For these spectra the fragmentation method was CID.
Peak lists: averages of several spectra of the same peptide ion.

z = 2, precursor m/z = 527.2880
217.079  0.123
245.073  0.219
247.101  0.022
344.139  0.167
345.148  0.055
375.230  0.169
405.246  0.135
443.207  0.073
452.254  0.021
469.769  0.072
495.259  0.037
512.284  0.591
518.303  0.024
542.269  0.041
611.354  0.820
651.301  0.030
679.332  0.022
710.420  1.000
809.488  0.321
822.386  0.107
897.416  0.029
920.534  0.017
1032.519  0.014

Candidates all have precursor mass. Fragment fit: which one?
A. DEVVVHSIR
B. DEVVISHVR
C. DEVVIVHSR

The answer is A. Ion types: b and y; matched: 12 for A, 8 for B and 8 for C.

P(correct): 0.99
Annotation: a2 at 217.08; b2 at 245.07; b3 at 344.14; b3+i at 345.15; y3 at 375.23; y7^2 at 405.25; b4 at 443.21; y8^2 at 469.77; y4-NH3 at 495.26; y4 at 512.28; b5 at 542.27; y5 at 611.35; b6 at 679.33; y6 at 710.42; y7 at 809.49